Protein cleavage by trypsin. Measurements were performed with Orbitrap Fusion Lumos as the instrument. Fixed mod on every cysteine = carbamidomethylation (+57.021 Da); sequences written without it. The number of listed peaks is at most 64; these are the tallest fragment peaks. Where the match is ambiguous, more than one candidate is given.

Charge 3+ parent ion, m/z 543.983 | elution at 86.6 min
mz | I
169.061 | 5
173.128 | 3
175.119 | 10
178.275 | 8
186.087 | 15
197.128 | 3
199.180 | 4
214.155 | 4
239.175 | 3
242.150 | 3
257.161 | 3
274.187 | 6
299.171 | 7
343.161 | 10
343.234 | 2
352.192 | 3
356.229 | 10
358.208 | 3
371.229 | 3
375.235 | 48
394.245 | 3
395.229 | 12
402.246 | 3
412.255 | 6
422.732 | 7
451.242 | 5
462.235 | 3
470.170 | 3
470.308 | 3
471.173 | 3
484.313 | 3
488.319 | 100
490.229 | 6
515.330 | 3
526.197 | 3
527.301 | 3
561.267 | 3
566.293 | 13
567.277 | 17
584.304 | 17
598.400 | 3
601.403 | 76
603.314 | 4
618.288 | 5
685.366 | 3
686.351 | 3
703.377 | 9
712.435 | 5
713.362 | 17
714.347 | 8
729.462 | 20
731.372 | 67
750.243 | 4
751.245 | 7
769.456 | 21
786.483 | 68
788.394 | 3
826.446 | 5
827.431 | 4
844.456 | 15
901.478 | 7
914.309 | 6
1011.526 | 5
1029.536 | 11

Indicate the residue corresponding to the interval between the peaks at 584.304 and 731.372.
The spacing comes out at 147.068. That corresponds to phenylalanine (F), residue mass 147.068.

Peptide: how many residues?
Peptide length = 14 residues.

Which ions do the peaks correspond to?
y1 (175.119), internal GQ (186.087), a2 (214.155), b2 (242.150), y2-NH3 (257.161), y2 (274.187), internal LGQ (299.171), internal K(ac)GD (343.161), y6-H2O²⁺ (356.229), y3-NH3 (358.208), y3 (375.235), b3-H2O (394.245), b3-NH3 (395.229), b3 (412.255), b7²⁺ (422.732), b8²⁺ (451.242), y4-H2O (470.308), y4 (488.319), internal K(ac)GDF (490.229), b5-H2O (566.293), b5-NH3 (567.277), b5 (584.304), y5 (601.403), a6 (703.377), y6-NH3 (712.435), b6-H2O (713.362), b6-NH3 (714.347), y6 (729.462), b6 (731.372), y7-NH3 (769.456), y7 (786.483), b7-H2O (826.446), b7-NH3 (827.431), b7 (844.456), b8 (901.478), b9-H2O (1011.526), b9 (1029.536)

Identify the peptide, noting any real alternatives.
QIK(ac)GDFLGQLITVR, 85%; (ac)-QIKGDFLGQLITVR, 5%
The fragments leave the site open.